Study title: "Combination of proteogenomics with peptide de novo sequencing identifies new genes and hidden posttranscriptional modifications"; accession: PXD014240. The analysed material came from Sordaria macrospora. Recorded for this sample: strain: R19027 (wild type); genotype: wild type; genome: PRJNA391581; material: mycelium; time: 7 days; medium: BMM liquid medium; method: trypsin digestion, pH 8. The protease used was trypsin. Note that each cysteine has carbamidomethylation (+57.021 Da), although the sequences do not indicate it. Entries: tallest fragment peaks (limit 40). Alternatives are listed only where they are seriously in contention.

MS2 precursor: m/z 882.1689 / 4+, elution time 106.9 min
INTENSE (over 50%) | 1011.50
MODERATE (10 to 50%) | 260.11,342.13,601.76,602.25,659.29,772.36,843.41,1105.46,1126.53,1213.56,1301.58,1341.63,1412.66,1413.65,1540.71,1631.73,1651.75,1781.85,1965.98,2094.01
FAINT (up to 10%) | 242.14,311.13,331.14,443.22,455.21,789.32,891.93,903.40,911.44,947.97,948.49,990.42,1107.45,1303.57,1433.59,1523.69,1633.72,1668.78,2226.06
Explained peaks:
int MQ	260.11
int MQA	331.14
b3	342.13
y3	443.22
b4	455.21
b5	602.25
y5	659.29
b7	772.36
y7	843.41
b8	903.40
y17^2+	947.97
b9	990.42
y9	1011.50
b10	1105.46
y10	1126.53
y11	1213.56
b12	1301.58
y12	1341.63
y13	1412.66
y14-17	1523.69
y14	1540.71
b15	1631.73
y15-17	1651.75
y15	1668.78
y16	1781.85
y18	1965.98
y19	2094.01
Candidate sequences:
1) DPEIM(+15.99)GIMSDPVMQAILQQAQSDPAALSEHMR: good
Formula: C147H241N41O51S4; Precursor mass error: +1.6 ppm; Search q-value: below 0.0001; From protein: STI1 domain-containing protein (SMACR_01394, A0A8S8ZUE7); Organism: Sordaria macrospora